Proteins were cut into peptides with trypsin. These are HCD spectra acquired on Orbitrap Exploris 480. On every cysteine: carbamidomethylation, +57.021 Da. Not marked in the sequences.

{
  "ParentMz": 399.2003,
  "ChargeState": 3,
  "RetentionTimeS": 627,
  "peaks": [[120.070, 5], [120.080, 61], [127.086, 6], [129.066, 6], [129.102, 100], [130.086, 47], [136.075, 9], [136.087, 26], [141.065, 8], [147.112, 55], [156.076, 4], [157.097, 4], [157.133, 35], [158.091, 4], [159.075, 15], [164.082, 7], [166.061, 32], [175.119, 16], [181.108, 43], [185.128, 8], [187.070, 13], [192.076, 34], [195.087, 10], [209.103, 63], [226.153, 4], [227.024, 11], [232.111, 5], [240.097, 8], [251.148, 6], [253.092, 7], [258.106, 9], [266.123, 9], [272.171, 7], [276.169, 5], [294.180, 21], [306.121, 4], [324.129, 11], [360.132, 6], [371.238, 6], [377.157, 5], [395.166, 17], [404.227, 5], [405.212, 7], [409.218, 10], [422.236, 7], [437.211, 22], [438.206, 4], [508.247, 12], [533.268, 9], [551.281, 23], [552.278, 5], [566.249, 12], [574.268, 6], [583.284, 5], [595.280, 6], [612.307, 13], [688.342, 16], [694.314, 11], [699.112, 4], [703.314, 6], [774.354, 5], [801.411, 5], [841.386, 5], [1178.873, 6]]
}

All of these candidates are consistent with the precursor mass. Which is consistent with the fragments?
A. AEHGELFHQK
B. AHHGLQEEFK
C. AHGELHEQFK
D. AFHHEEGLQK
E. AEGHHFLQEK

C; AHGELHEQFK. Matched b and y ions stand at 3 for A, 3 for B, 11 for C, 1 for D and 4 for E.

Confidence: very strong
Explained peaks:
| m/z | ion |
|---|---|
| 147.112 | y(1) |
| 294.180 | y(2) |
| 422.236 | y(3) |
| 551.281 | y(4) |
| 688.342 | y(5) |
| 801.411 | y(6) |
| 209.103 | b(2) |
| 266.123 | b(3) |
| 395.166 | b(4) |
| 508.247 | b(5) |
| 774.354 | b(7) |
| 129.102 | y(1)-H2O |
| 130.086 | y(1)-NH3 |
| 276.169 | y(2)-H2O |
| 404.227 | y(3)-H2O |
| 405.212 | y(3)-NH3 |
| 533.268 | y(4)-H2O |
| 377.157 | b(4)-H2O |
| 181.108 | a(2) |
| 159.075 | internal GE-CO |
| 187.070 | internal GE |
| 195.087 | internal HG |
| 240.097 | internal EQ-H2O |
| 251.148 | internal LH |
| 258.106 | internal EQ |
| 306.121 | internal HGE-H2O |
| 324.129 | internal HGE |
| 437.211 | internal HGEL |
| 120.080 | imm F |